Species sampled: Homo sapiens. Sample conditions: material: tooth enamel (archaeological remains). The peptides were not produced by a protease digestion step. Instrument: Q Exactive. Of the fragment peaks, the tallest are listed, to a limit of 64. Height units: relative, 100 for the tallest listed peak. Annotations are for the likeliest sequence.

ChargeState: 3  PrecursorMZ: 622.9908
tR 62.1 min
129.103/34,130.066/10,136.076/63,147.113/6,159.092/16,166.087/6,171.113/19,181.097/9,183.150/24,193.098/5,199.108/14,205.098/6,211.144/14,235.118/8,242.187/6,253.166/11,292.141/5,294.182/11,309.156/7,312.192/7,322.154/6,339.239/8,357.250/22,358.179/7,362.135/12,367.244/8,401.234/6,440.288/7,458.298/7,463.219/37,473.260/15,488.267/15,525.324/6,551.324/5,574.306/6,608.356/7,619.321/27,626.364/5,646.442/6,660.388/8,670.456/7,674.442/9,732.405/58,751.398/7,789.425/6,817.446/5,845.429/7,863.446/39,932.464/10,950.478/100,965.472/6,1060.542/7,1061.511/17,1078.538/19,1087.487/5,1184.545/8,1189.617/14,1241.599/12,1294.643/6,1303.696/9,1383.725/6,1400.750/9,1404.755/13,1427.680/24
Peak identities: 950.478 is y8 | 136.076 is immonium Y | 732.405 is y6 | 863.446 is y7 | 463.219 is y4 | 619.321 is y5 | 183.150 is PL-CO internal | 1427.680 is y11 | 171.113 is a2 | 1078.538 is y9 | 1061.511 is y9-NH3 | 159.092 is immonium W | 488.267 is SMIR internal | 211.144 is PL internal | 199.108 is b2 | 1404.755 is b11 | 1241.599 is y10 | 294.182 is b3-H2O | 932.464 is y8-H2O | 181.097 is b2-H2O | 339.239 is PLK internal | 367.244 is IRP internal | 312.192 is b3 | 608.356 is b5-H2O | 440.288 is b4 | 358.179 is PPY internal | 751.398 is b12^2 | 845.429 is y7-H2O | 242.187 is LK internal | 789.425 is b6 | 401.234 is MIR internal | 626.364 is b5
Peptide call: TPLKWYQSMIRPPYS, 99%
Modified residues: none
Elemental formula: C88H131N21O22S
Precursor mass error: +0.4 ppm
From protein: Amelogenin, Y isoform (AMELY, Q99218)
Location: 51-65
Protein's organism: Homo sapiens
Measured neutral mass: 1865.951 Da
Stretches of unproven order: T1-P2, P13-S15